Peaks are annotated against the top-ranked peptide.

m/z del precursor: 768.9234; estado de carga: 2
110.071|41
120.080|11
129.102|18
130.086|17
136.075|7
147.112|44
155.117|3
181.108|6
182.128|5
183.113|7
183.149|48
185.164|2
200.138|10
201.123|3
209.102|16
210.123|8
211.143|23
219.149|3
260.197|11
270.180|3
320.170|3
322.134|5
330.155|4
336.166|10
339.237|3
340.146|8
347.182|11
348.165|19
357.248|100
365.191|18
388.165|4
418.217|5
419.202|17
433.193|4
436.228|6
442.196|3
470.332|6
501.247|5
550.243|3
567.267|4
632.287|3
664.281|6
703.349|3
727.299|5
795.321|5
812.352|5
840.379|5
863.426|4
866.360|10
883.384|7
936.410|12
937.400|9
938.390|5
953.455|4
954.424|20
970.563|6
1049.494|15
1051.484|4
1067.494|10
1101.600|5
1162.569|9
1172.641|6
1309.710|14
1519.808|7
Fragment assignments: {"imm H": 110.071, "y1-18": 129.102, "y1-17": 130.086, "y1": 147.112, "int. HA-28": 181.108, "int. IP-28": 183.149, "a2": 200.138, "int. HA": 209.102, "b2-18": 210.123, "int. IP": 211.143, "y2": 260.197, "y3-18": 339.237, "b3-18": 347.182, "b3-17": 348.165, "y3": 357.248, "b3": 365.191, "b4-18": 418.217, "b4-17": 419.202, "b9-18^2": 433.193, "b4": 436.228, "b9^2": 442.196, "y4": 470.332, "b5-17": 550.243, "b5": 567.267, "b7-17": 664.281, "b8-17": 795.321, "b8": 812.352, "b9-17": 866.360, "b9": 883.384, "b10-18": 936.410, "b10-17": 937.400, "b10": 954.424, "y10": 970.563, "b11-18": 1049.494, "b11": 1067.494, "y11": 1101.600, "b12-18": 1162.569, "y12": 1172.641, "y13": 1309.710}
Call: QVHAMGGMAALIPIK
Match confidence: 0.99
Modified residues: none
Formula: C68H117N19O17S2
Calculated mass: 1535.8316 Da
Precursor mass error: +0.4 ppm
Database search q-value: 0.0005
Protein match: Malate synthase (DASC09_033180, A0AAV5QMI8)

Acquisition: The sample was sourced from Saccharomycopsis capsularis. Sample details: strain: NRRL Y-17639; genotype: wild type; material: cells; medium: YPD agar; time: vegetative growth, 3 days. Digested with trypsin. The spectra were recorded on Q Exactive. Where isotope peaks gave a fragment's charge, it was converted to its singly charged m/z.